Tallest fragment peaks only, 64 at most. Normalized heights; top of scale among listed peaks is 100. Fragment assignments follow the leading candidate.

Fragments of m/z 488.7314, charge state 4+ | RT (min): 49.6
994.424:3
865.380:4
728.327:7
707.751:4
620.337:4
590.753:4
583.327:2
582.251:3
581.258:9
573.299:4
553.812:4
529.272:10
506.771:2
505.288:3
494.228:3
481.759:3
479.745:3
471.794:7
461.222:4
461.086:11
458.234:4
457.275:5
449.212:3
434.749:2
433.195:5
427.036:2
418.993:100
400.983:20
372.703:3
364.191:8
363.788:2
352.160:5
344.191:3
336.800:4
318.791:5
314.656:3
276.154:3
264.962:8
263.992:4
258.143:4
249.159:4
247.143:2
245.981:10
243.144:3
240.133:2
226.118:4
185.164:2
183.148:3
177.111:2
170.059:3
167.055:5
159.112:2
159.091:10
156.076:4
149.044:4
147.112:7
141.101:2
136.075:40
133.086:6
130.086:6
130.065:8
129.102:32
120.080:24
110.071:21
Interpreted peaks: 129.10 y_1-H2O, 120.08 immonium F, 110.07 immonium H, 159.09 immonium W, 529.27 internal KDWV, 581.26 y_5, 728.33 y_6, 147.11 y_1, 130.09 y_1-NH3, 433.20 y_7++, 590.75 y_9++, 226.12 b_2-H2O, 258.14 y_2-H2O, 865.38 y_7, 479.75 b_7++, 276.15 y_2, 994.42 y_8, 494.23 y_4
Likeliest peptide: KDKDWVWEHFSSMEK [0.99]
Elemental formula: C89H126N22O26S | Calculated mass: 1950.8934 Da | Error: +1.6 ppm | Intensity explained: 32% | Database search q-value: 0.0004 | Neutral mass: 1950.896 Da | Residues whose order the peaks leave open: K1-V6, S12-M13

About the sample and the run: The sample was prepared from Homo sapiens. Sample details: material: tumor tissue; clinical group: clear cell renal cell carcinoma; extract: HLA class II peptides (Tü39 and L243 immunoprecipitation). The samples were not digested with a protease. MS/MS on LTQ Orbitrap, fragmentation by HCD.